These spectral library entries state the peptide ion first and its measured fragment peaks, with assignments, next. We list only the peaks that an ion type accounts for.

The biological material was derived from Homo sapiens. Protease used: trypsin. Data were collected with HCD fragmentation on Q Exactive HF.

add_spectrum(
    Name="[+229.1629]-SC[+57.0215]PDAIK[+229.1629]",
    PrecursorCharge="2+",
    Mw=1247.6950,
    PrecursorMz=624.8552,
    masses=[133.043, 213.087, 230.170, 284.124, 289.207, 317.202, 359.250, 373.118, 376.276, 397.208, 444.155, 449.238, 459.223, 477.233, 489.360, 560.397, 615.850, 675.424, 689.313, 732.355, 760.350, 772.477, 845.439, 873.434, 932.507],
    heights=[247, 415, 9999, 926, 1294, 2521, 230, 456, 5246, 214, 605, 2840, 403, 2454, 1459, 3715, 325, 619, 5520, 464, 2206, 2360, 582, 1002, 726],
    label=["Imm-C(cam)", "int PD", "intact tag", "int PDA", "a1", "b1", "y1-17", "int C[+57.0215]PD", "y1", "int PDAI", "int C[+57.0215]PDA", "a2", "b2-18", "b2", "y2", "y3", "parent-18^2+", "y4", "b4", "a5", "b5", "y5", "a6", "b6", "y6"]
)
Match confidence: near certain

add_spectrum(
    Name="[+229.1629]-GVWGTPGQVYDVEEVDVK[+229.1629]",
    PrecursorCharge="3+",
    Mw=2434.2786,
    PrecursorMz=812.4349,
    masses=[136.076, 155.082, 187.108, 201.123, 215.103, 229.118, 230.170, 241.082, 251.103, 259.092, 279.098, 283.140, 287.191, 344.145, 358.161, 358.265, 376.275, 378.166, 382.208, 386.260, 475.344, 544.345, 572.340, 590.371, 629.361, 660.299, 689.440, 702.414, 712.398, 730.409, 818.482, 884.483, 929.514, 947.525, 984.547, 1012.542, 1046.594, 1111.610, 1161.621, 1389.701],
    heights=[3847, 1058, 1309, 588, 852, 850, 4281, 680, 372, 870, 1152, 5816, 936, 476, 386, 1192, 7631, 875, 1120, 2612, 6669, 623, 1863, 5031, 3713, 1192, 2782, 3597, 1650, 9999, 1252, 1178, 420, 1546, 843, 3613, 391, 1084, 456, 481],
    label=["Imm-Y", "int PG", "int DV-28", "int VE-28", "int DV", "int VE", "intact tag", "int EE-18", "int YD-28", "int EE", "int YD", "int PGQ", "b1", "int DVE", "int VEE", "a2", "y1", "int VYD", "int PGQV", "b2", "y2", "a3", "b3", "y3", "b4", "int PGQVYD", "y4", "a5", "b5-18", "b5", "y5", "b7", "y6-18", "y6", "a8", "b8", "y7", "b9", "y8", "b11"]
)
Match confidence: near certain

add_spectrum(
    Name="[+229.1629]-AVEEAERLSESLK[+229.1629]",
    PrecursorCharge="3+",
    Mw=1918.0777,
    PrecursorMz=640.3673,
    masses=[230.170, 273.212, 301.207, 376.276, 400.276, 489.360, 529.319, 576.392, 658.361, 729.398, 792.466],
    heights=[8531, 760, 1051, 9999, 845, 1015, 1057, 1065, 1327, 862, 1063],
    label=["intact tag", "a1", "b1", "y1", "b2", "y2", "b3", "y3", "b4", "b5", "y5"]
)
Match confidence: near certain